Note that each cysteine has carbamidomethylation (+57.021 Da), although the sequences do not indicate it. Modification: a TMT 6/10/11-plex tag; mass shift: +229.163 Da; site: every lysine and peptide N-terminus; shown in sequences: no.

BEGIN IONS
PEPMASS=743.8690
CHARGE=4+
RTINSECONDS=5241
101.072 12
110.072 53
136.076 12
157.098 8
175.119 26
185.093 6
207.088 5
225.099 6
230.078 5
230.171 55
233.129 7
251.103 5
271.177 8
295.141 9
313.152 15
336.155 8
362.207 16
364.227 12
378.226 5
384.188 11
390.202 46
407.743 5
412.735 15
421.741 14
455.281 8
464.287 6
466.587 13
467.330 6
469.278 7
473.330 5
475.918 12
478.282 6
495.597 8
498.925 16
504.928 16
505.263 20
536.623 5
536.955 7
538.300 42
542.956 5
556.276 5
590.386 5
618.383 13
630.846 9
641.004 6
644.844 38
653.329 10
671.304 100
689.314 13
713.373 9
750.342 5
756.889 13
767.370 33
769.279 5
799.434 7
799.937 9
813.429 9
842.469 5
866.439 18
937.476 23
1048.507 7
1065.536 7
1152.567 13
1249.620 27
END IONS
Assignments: {"175.119": "y(1) +R", "538.300": "y(4) +SYL", "653.329": "y(5) +D", "767.370": "y(6) +N", "384.188": "y(6)++", "866.439": "y(7) +V", "937.476": "y(8) +A", "1065.536": "y(9) +Q", "1152.567": "y(10) +S", "1249.620": "y(11) +P", "390.202": "b(1) +C", "769.279": "b(4) +PS(ph)D", "271.177": "y(2)-NH3", "750.342": "y(6)-NH3", "1048.507": "y(9)-NH3", "556.276": "b(3)-H3PO4", "671.304": "b(4)-H3PO4", "644.844": "b(7)-H3PO4++", "713.373": "b(8)-H3PO4++", "756.889": "b(9)-H3PO4++", "813.429": "b(10)-H3PO4++", "362.207": "a(1)", "157.098": "int(PS-CO)", "185.093": "int(PS)", "207.088": "int(HS-H2O)", "225.099": "int(HS)", "230.078": "int(ND)", "251.103": "int(SY)", "295.141": "int(PSQ-H2O)", "313.152": "int(PSQ)", "618.383": "int(PYK)", "842.469": "int(PYKHS)", "101.072": "Q immonium", "110.072": "H immonium", "136.076": "Y immonium", "230.171": "intact tag"}
Best candidate: CPS(ph)DPYKHSLPSQAVNDSYLR
Est. probability: 99%
PTMs: phosphorylation on S3
Elemental formula: C121[13C]8H201N32[15N]2O42PS
Matched intensity: 73%
Bond coverage: 11 of 20
Protein match: Glutamate receptor ionotropic, NMDA 2A (Grin2a, P35436)
Position in protein: 1382-1402
Taxon: Mus musculus
Precursor neutral mass: 2971.447 Da

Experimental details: The biological material was derived from Mus musculus. Urea lysis, trypsin digestion, TMT 6/10-plex labelling, pTyr IP plus IMAC, pSer/pThr motif IP, high-pH fractionation, Fe-NTA; nanoLC-MS/MS on Q Exactive Plus/HF-X Orbitrap, HCD. Experimental condition: method: TMT labelled, phosphopeptide enrichment, LC-MS/MS. Digestion: trypsin. Fragmentation type: HCD.